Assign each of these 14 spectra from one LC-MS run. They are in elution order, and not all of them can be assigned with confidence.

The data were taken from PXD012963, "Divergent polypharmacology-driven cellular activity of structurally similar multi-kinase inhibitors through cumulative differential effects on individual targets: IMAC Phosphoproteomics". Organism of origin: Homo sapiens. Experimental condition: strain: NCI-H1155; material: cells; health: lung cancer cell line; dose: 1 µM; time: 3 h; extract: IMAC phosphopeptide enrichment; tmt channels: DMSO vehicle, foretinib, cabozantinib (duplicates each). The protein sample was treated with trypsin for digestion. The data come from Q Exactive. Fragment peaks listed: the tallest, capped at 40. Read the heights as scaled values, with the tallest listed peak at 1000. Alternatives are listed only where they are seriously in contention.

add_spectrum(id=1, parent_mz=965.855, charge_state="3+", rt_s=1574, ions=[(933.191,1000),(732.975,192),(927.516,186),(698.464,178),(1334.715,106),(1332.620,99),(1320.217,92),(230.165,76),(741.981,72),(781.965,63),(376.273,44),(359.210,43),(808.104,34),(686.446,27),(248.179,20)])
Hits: {"[TMT6plex]-EWNGVVSESDS[Phospho]PVK[TMT6plex]RPGRK[TMT6plex] isolated at M+1": "highly likely, 85%"}
Peak annotations: y9-H3PO4^2 at 732.975, y8^2 at 698.464, b10 at 1332.620, y9^2 at 781.965, y1 at 376.273, b1 at 359.210, y4 at 686.446

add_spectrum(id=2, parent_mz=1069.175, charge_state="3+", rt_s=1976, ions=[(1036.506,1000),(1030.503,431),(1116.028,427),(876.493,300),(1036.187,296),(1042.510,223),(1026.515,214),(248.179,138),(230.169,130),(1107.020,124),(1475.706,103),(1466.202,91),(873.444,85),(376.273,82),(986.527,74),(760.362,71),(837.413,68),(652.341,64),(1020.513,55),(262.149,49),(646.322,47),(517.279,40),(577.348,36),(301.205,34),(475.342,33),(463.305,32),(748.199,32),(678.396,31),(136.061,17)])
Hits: {"[TMT6plex]-ASEENLLSSSSVPSADRDSS[Phospho]PTTNSK[TMT6plex] isolated at M+1": "highly likely, 90%", "[TMT6plex]-ASEENLLSSSSVPSADRDS[Phospho]SPTTNSK[TMT6plex] isolated at M+1": "less likely, 5%"}
The site of the modification is ambiguous.
Peak annotations for the first candidate: b20-H3PO4^2 at 1116.028, y6 at 876.493, prec-H3PO4^3 at 1036.187, intact tag at 230.169, b6 at 873.444, y1 at 376.273, b7 at 986.527, b5 at 760.362, y14-H3PO4^2 at 837.413, y10-H3PO4^2 at 652.341, b4 at 646.322, b3 at 517.279, y3 at 577.348, b1 at 301.205, y2 at 463.305, y4 at 678.396

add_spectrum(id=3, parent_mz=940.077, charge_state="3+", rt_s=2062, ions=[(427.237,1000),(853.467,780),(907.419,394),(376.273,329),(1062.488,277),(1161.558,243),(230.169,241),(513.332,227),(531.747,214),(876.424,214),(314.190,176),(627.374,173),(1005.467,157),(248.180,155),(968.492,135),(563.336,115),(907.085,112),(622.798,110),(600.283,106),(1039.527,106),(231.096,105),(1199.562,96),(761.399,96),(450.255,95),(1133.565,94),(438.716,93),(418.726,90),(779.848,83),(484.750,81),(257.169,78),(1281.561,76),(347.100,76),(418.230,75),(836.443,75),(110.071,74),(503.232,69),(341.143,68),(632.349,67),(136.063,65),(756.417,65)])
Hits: no peptide assigned

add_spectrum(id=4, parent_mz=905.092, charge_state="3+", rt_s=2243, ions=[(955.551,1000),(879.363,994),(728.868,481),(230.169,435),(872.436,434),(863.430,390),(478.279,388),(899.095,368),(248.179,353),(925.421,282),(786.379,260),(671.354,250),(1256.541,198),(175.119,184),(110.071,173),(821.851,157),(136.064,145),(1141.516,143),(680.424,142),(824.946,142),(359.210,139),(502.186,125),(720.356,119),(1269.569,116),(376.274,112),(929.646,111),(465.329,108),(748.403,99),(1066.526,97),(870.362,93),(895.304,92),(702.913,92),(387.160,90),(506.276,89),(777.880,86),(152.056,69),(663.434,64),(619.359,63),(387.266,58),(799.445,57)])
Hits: {"[TMT6plex]-EFLEDYDDDRDDPK[TMT6plex]YYR isolated at M+1": "almost certain, 99%"}
Peak annotations: y5 at 955.551, b12^2 at 879.363, y9^2 at 728.868, intact tag at 230.169, b5 at 863.430, y5^2 at 478.279, prec-NH3^3 at 899.095, y12^2 at 925.421, y10^2 at 786.379, y8^2 at 671.354, b8 at 1256.541, y1 at 175.119, b11^2 at 821.851, b7 at 1141.516, b1 at 359.210, DDDR internal at 502.186, y9-NH3^2 at 720.356, b16^2 at 1269.569, b4 at 748.403, b12-H2O^2 at 870.362, DDR internal at 387.160, b2 at 506.276, b3 at 619.359

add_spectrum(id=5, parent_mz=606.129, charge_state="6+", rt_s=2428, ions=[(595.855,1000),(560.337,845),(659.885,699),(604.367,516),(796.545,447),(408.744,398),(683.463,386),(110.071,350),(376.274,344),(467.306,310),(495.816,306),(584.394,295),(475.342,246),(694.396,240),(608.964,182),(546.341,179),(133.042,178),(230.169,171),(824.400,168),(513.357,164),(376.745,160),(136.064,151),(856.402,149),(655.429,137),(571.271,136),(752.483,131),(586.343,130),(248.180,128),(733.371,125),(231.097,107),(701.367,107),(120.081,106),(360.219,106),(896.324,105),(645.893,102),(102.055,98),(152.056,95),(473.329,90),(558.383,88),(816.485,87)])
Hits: {"[TMT6plex]-LGLAVIHGEAQC[Carbamidomethyl]TELDMDDGRHS[Phospho]PPM[Oxidation]VK[TMT6plex] isolated at M+1": "highly likely, 95%"}
Peak annotations: b10^2 at 595.855, b9^2 at 560.337, b11^2 at 659.885, y3-H2O at 604.367, b6 at 796.545, y5^2 at 408.744, b5 at 683.463, immonium H at 110.071, y1 at 376.274, b7^2 at 467.306, b8^2 at 495.816, b4 at 584.394, y2 at 475.342, immonium C(cam) at 133.042, intact tag at 230.169, b3 at 513.357, y5-CH4SO^2 at 376.745, y13-H3PO4^2 at 856.402, y4-CH4SO at 655.429, y5-CH4SO at 752.483, y11-H3PO4^2 at 733.371, TE internal at 231.097, y4^2 at 360.219, immonium E at 102.055, y5 at 816.485

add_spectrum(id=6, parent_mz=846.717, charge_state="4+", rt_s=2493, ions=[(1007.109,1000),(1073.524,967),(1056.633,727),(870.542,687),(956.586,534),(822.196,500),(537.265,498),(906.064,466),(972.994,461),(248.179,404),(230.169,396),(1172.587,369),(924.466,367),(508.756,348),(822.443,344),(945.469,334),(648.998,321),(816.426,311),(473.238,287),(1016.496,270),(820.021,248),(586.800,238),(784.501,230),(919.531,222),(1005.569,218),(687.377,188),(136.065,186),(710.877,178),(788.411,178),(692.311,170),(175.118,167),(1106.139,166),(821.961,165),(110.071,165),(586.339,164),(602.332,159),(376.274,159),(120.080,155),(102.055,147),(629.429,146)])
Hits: {"[TMT6plex]-QVETEEAGVVTTATASVNLK[TMT6plex]VS[Phospho]PK[TMT6plex]R isolated at M+2": "more likely than not, 80%", "[TMT6plex]-QVETEEAGVVTTATAS[Phospho]VNLK[TMT6plex]VSPK[TMT6plex]R isolated at M+2": "less likely, 15%"}
The site of the modification is ambiguous.
Peak annotations for the first candidate: y15-H3PO4^2 at 1007.109, b8 at 1073.524, y16-H3PO4^2 at 1056.633, y12-H3PO4^2 at 870.542, y14-H3PO4^2 at 956.586, y13-H3PO4^2 at 906.064, intact tag at 230.169, b9 at 1172.587, b6 at 945.469, b5 at 816.426, b7 at 1016.496, y11-H3PO4^2 at 820.021, y10-H3PO4^2 at 784.501, y12^2 at 919.531, y14^2 at 1005.569, b4 at 687.377, y1 at 175.118, b3 at 586.339, immonium E at 102.055, y3 at 629.429

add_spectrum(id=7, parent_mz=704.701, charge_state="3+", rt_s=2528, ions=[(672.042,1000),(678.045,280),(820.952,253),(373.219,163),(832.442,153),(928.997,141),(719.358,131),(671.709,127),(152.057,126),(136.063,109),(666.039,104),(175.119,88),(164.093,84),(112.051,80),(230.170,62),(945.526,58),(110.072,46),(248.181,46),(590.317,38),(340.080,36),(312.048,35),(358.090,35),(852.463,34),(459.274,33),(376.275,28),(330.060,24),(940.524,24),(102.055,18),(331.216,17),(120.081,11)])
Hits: {"[TMT6plex]-TQMELLQAGLSRT[Phospho]PTR isolated at M+1": "more likely than not, 75%", "[TMT6plex]-TQMELLQAGLS[Phospho]RTPTR isolated at M+1": "less likely, 20%"}
The site of the modification is ambiguous.
Peak annotations for the first candidate: prec-H3PO4^3 M+1 at 672.042, b13-H3PO4^2 at 820.952, y3 at 373.219, b5 at 832.442, b4 at 719.358, prec-H3PO4^3 at 671.709, y1 at 175.119, intact tag at 230.170, b6 at 945.526, b3 at 590.317, b2 at 459.274, y9-H3PO4 at 940.524, immonium E at 102.055, b1 at 331.216

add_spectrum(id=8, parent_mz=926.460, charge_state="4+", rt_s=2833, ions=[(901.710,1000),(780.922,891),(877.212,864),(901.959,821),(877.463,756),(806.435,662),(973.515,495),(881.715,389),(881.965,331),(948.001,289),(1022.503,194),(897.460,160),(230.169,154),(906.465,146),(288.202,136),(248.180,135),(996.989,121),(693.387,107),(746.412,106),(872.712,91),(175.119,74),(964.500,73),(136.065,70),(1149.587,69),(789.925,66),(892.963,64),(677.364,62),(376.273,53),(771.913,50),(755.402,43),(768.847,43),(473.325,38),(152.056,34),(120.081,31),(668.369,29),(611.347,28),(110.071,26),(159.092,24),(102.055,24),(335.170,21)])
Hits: {"[TMT6plex]-SSSVSPSSWK[TMT6plex]S[Phospho]PPAS[Phospho]PESWK[TMT6plex]SGPPELR isolated at M+1": "highly likely, 85%"}
Peak annotations: prec-H3PO4^4 at 901.710, b11-H3PO4^2 at 780.922, prec-H3PO4^4 M+1 at 901.959, y12^2 at 806.435, y16-H3PO4^2 at 973.515, y16^2 at 1022.503, intact tag at 230.169, y2 at 288.202, b15-H3PO4^2 at 996.989, y10^2 at 693.387, b10^2 at 746.412, y1 at 175.119, b5 at 677.364, y7 at 755.402, y6 at 668.369, y5 at 611.347, immonium W at 159.092, immonium E at 102.055

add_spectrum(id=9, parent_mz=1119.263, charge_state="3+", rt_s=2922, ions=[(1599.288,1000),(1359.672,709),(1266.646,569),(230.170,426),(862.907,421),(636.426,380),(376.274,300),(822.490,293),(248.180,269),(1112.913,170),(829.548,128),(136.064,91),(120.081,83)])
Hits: {"[TMT6plex]-IK[TMT6plex]EVPTQFLDRDEEEEDADFLK[TMT6plex] isolated at M+2": "about even, 60%"}
Peak annotations: b19^2 at 1359.672, b17^2 at 1266.646, intact tag at 230.170, y12^2 at 862.907, y3 at 636.426, y1 at 376.274, y5 at 822.490, prec-NH3^3 at 1112.913, b3 at 829.548, immonium F at 120.081

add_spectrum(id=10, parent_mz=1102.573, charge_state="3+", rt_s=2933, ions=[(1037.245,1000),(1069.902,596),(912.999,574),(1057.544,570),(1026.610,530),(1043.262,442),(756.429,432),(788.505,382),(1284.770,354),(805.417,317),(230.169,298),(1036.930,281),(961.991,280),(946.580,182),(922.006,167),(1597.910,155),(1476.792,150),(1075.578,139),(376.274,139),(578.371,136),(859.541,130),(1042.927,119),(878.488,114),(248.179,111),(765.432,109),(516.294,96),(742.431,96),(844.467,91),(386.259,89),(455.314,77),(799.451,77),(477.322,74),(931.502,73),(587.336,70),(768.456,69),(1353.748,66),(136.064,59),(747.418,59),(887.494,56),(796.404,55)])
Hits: {"[TMT6plex]-TGQAGSLSGS[Phospho]PK[TMT6plex]PFS[Phospho]PQLSAPITTK[TMT6plex] isolated at M+1": "highly likely, 95%"}
Peak annotations: b10-H3PO4 at 1057.544, y15-H3PO4^2 at 1026.610, b12-H3PO4^2 at 756.429, y5 at 788.505, y10 at 1284.770, b12^2 at 805.417, intact tag at 230.169, b15-H3PO4^2 at 961.991, y7 at 946.580, y13-H3PO4 at 1597.910, y1 at 376.274, y3 at 578.371, y6 at 859.541, b14-H3PO4^2 at 878.488, b3 at 516.294, b7 at 844.467, PK[TMT6plex] internal at 455.314, y13-H3PO4^2 at 799.451, y2 at 477.322, b8 at 931.502, b4 at 587.336

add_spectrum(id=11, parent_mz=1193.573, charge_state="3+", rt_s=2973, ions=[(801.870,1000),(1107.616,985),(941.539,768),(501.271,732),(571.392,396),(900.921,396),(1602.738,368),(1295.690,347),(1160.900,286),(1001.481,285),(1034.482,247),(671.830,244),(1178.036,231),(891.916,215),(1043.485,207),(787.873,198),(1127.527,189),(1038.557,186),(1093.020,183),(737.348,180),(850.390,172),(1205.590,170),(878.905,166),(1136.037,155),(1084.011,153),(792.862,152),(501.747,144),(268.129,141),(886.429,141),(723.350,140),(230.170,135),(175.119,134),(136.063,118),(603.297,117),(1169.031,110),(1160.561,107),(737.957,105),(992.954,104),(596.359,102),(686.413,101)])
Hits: {"[TMT6plex]-RDPSSNDINGGMEPTPSTVSTPS[Phospho]PSADLLGLR isolated at M+1": "highly likely, 90%"}
Peak annotations: b13^2 at 801.870, y11-H3PO4 at 1107.616, y9 at 941.539, y5 at 571.392, b15^2 at 900.921, b13 at 1602.738, y13-H3PO4 at 1295.690, b7 at 1001.481, b18-H2O^2 at 1034.482, b11^2 at 671.830, b15-H2O^2 at 891.916, b18^2 at 1043.485, b20-H2O^2 at 1127.527, b19^2 at 1093.020, b12^2 at 737.348, b14^2 at 850.390, y11 at 1205.590, b19-H2O^2 at 1084.011, b13-H2O^2 at 792.862, intact tag at 230.170, y1 at 175.119, y11^2 at 603.297, b17^2 at 992.954, y6 at 686.413

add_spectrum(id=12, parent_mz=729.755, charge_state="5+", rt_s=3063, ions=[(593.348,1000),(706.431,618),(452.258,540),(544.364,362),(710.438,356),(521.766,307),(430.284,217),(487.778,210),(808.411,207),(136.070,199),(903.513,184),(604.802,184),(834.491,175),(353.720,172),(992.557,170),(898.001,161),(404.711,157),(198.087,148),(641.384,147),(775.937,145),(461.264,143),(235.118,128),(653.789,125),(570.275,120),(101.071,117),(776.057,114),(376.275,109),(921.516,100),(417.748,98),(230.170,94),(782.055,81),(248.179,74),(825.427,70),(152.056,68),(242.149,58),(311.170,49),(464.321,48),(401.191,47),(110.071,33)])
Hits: {"[TMT6plex]-TVYLQSALS[Phospho]SSTSAEK[TMT6plex]FPS[Phospho]PHPS[Phospho]PAK[TMT6plex]": "less likely, 25%", "[TMT6plex]-TVYLQSALSS[Phospho]STSAEK[TMT6plex]FPS[Phospho]PHPS[Phospho]PAK[TMT6plex]": "less likely, 20%", "[TMT6plex]-TVYLQSALSSS[Phospho]TSAEK[TMT6plex]FPS[Phospho]PHPS[Phospho]PAK[TMT6plex]": "less likely, 15%", "[TMT6plex]-TVYLQSALSSSTS[Phospho]AEK[TMT6plex]FPS[Phospho]PHPS[Phospho]PAK[TMT6plex]": "less likely, 15%"}
The site of the modification is ambiguous.
Peak annotations for the first candidate: b3 at 593.348, b4 at 706.431, y3 at 544.364, y5-H3PO4 at 710.438, y7^2 at 521.766, b2 at 430.284, y5 at 808.411, b6-H2O at 903.513, y9-H3PO4^2 at 604.802, b5 at 834.491, b7 at 992.557, y5^2 at 404.711, PH internal at 235.118, y9^2 at 653.789, immonium Q at 101.071, y1 at 376.275, b6 at 921.516, intact tag at 230.170, LQ internal at 242.149, immonium H at 110.071

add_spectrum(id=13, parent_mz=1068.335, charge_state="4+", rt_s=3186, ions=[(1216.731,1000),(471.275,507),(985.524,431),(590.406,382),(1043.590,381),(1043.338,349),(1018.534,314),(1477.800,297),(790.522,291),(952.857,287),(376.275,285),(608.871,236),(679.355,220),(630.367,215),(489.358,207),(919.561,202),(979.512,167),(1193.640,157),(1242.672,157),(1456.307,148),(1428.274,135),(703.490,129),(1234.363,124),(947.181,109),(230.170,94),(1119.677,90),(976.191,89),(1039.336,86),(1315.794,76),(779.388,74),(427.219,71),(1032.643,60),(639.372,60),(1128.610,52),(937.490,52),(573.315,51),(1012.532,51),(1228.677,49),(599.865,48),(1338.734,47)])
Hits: {"[TMT6plex]-TAS[Phospho]PLPLRPDAPVEK[TMT6plex]SPEETATQVPSLESLTLK[TMT6plex] isolated at M+1": "more likely than not, 70%", "[TMT6plex]-T[Phospho]ASPLPLRPDAPVEK[TMT6plex]SPEETATQVPSLESLTLK[TMT6plex] isolated at M+1": "less likely, 15%"}
The site of the modification is ambiguous.
Peak annotations for the first candidate: y9 at 1216.731, b3-H3PO4 at 471.275, y32^4 at 985.524, y3 at 590.406, prec-H3PO4^4 at 1043.590, b24^3 at 1018.534, y5 at 790.522, y1 at 376.275, y9^2 at 608.871, b10^2 at 679.355, b10-H3PO4^2 at 630.367, y2 at 489.358, y6 at 919.561, b9 at 1242.672, y4 at 703.490, y30^3 at 1234.363, intact tag at 230.170, y8 at 1119.677, y10 at 1315.794, b5 at 779.388, PSLE internal at 427.219, y7 at 1032.643, b8^2 at 573.315, y9-H2O^2 at 599.865

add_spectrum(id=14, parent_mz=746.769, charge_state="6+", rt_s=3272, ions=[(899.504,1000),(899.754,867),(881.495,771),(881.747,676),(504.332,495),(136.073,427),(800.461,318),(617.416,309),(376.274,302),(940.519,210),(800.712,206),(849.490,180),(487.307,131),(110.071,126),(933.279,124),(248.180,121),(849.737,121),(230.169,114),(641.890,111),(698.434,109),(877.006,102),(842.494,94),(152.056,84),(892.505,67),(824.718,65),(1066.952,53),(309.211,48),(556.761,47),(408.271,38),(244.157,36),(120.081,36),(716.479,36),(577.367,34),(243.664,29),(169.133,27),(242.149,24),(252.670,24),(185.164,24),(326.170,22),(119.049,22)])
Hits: {"[TMT6plex]-DIK[TMT6plex]PQLELIEDEEK[TMT6plex]LK[TMT6plex]ETEPVEAYVIQK[TMT6plex] isolated at M+3": "highly likely, 90%"}
Peak annotations: y2 at 504.332, immonium Y at 136.073, y3 at 617.416, y1 at 376.274, y2-NH3 at 487.307, intact tag at 230.169, b7^2 at 641.890, b8^2 at 698.434, b11^2 at 877.006, y3^2 at 309.211, b3^2 at 408.271, y2-NH3^2 at 244.157, y4 at 716.479, b6^2 at 577.367, y2^2 at 252.670, EPV internal at 326.170